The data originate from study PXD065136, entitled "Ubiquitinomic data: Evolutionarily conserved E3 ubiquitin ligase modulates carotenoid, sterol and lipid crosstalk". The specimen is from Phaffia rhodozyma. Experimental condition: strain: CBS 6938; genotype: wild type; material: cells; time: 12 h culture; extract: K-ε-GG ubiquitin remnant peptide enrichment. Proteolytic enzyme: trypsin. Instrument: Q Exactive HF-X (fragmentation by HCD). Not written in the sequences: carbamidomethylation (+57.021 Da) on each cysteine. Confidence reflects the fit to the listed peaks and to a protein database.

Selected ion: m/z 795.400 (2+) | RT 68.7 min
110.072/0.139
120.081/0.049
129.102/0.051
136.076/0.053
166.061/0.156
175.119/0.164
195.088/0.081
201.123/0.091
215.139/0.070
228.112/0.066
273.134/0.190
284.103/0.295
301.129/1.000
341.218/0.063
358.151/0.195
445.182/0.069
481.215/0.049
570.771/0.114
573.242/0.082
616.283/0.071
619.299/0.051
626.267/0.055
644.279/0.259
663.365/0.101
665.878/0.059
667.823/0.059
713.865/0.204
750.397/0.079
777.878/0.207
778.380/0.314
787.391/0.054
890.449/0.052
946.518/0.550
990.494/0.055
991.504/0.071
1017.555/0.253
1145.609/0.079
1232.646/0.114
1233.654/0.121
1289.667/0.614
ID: YHGSQAPVSPLMFR
Assignment confidence: near certain, 99%
Mods: none
Monoisotopic mass: 1588.7820 Da
Share of listed intensity explained: 71%
Cleavages seen: 9 of 13
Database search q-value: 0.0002
Species: Phaffia rhodozyma
Neutral mass: 1588.785 Da
Stretches of unproven order: P7-V8, P10-F13
Fragment matches: 110.07: imm. H, 120.08: imm. F, 136.08: imm. Y, 175.12: y1, 195.09: internal HG, 273.13: a2, 301.13: b2, 358.15: b3, 445.18: b4, 573.24: b5, 616.28: a6, 626.27: b6-H2O, 644.28: b6, 663.37: y5, 713.87: y13^2, 750.40: y6, 946.52: y8, 1017.56: y9, 1145.61: y10, 1232.65: y11, 1233.65: y11 M+1, 1289.67: y12